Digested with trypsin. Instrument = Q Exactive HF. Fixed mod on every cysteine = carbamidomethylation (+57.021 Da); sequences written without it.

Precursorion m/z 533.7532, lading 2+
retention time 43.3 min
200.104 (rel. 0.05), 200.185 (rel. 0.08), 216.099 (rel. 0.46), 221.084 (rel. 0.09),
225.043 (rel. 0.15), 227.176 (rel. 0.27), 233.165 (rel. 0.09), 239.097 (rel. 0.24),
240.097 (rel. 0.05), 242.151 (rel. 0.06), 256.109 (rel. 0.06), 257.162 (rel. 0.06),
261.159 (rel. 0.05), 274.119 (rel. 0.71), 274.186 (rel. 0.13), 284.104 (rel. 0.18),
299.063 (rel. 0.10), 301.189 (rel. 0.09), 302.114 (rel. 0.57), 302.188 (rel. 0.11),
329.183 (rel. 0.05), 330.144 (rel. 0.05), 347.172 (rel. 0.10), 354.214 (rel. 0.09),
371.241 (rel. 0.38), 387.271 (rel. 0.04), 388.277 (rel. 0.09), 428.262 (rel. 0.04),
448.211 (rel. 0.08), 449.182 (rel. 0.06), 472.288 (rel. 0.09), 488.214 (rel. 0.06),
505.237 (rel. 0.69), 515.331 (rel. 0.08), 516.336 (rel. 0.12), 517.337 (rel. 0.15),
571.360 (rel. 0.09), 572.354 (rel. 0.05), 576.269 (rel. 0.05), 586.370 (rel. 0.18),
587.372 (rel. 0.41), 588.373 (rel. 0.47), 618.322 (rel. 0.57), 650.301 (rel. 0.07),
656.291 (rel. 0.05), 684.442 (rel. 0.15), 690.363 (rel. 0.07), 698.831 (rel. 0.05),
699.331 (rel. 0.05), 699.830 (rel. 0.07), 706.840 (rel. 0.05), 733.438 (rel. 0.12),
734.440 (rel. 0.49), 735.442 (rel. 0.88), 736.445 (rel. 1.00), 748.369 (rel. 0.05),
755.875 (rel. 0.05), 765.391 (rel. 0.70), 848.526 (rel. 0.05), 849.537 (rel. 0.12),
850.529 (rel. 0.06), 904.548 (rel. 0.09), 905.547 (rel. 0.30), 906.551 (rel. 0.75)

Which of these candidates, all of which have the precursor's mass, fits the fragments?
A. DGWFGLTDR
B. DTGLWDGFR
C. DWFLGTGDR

C, peptide DWFLGTGDR. Match counts for b and y ions: 0 for A, 0 for B and 7 for C.

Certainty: 0.99
Fragment ions: 216.099 y4-NH3^2 | 274.119 a2 | 284.104 b2-H2O | 302.114 b2 | 329.183 internal LGTG | 330.144 y3-NH3 | 347.172 y3 | 448.211 y4 | 449.182 b3 | 488.214 y5-NH3 | 505.237 y5 | 618.322 y6 | 748.369 y7-NH3 | 765.391 y7